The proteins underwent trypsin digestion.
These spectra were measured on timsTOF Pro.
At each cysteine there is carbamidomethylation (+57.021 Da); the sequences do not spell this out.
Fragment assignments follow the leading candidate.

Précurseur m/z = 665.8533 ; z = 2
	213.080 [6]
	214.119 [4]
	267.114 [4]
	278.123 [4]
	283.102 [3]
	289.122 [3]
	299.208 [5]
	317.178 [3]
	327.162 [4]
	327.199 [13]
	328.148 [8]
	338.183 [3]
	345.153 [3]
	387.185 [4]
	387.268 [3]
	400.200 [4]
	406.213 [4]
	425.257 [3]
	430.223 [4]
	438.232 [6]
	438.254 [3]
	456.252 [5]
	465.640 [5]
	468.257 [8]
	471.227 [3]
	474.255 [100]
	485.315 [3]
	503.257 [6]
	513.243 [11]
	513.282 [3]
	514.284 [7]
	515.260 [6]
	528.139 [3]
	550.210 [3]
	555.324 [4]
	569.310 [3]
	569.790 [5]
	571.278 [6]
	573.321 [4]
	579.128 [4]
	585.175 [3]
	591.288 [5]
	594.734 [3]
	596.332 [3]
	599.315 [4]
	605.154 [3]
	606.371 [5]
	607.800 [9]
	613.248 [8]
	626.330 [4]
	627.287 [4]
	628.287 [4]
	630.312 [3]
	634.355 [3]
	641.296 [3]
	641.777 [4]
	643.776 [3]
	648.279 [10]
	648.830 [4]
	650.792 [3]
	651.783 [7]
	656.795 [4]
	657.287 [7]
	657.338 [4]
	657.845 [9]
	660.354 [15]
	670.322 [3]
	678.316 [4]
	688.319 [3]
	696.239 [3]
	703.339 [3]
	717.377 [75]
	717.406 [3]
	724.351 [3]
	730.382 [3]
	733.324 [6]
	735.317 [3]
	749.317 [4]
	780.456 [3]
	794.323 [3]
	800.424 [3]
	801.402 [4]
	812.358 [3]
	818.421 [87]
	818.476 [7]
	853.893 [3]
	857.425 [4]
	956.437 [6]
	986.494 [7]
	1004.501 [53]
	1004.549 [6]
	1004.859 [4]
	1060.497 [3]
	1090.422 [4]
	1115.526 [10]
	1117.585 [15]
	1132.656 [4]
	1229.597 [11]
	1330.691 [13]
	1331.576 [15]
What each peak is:
214.119,b2
299.208,a3
327.199,b3
328.148,int PET
345.153,int WTG
474.255,y4
513.282,b4
515.260,int NIWT
573.321,y5
607.800,y11-NH3²⁺
657.338,parent-NH3²⁺
660.354,y6
717.377,y7
801.402,y8-NH3
818.421,y8
986.494,y9-H2O
1004.501,y9
1117.585,y10
1330.691,parent
Rank 1: VNIWTGSVPETK, 99%
Modifications: none | Share of listed intensity explained: 53% | Bonds covered: 7 of 11 | Neutral mass: 1329.692 Da | Order not fixed by the main ion series: V1-N2, P9-K12